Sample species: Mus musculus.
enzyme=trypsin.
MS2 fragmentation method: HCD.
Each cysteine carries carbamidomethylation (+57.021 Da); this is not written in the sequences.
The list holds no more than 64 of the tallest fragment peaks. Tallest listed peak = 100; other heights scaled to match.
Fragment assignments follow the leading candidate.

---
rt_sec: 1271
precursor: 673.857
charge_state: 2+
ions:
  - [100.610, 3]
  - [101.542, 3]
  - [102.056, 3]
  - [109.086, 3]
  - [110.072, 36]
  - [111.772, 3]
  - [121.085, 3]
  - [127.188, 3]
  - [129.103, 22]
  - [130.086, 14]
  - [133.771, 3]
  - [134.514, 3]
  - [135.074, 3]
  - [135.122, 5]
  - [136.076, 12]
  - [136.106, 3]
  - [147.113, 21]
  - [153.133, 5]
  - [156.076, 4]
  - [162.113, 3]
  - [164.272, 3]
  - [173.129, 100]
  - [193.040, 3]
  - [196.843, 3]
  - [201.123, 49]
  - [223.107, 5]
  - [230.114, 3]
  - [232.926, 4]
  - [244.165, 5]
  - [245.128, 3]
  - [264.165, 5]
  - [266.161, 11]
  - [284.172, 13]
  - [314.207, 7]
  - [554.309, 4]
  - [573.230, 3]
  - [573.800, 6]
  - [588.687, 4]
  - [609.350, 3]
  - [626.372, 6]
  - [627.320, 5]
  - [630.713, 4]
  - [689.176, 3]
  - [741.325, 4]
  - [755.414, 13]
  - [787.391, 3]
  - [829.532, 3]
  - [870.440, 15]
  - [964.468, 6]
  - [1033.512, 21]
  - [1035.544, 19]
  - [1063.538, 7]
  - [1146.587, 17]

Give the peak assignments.
147.113 (y1), 284.172 (y2), 626.372 (y5), 755.414 (y6), 870.440 (y7), 1033.512 (y8), 1146.587 (y9), 573.800 (y9(2+)), 201.123 (b2), 314.207 (b3), 964.468 (b8), 1063.538 (b9), 129.103 (y1-18), 130.086 (y1-17), 266.161 (y2-18), 609.350 (y5-17), 173.129 (a2), 1035.544 (a9), 102.056 (imm(E)), 110.072 (imm(H)), 136.076 (imm(Y))

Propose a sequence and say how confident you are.
SILYDERSVHK
Probability correct: 0.99

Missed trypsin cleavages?
1, on the C-terminal side of R7.

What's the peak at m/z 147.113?
m/z 147.113, ion y1, the last residue (K), charge 1+.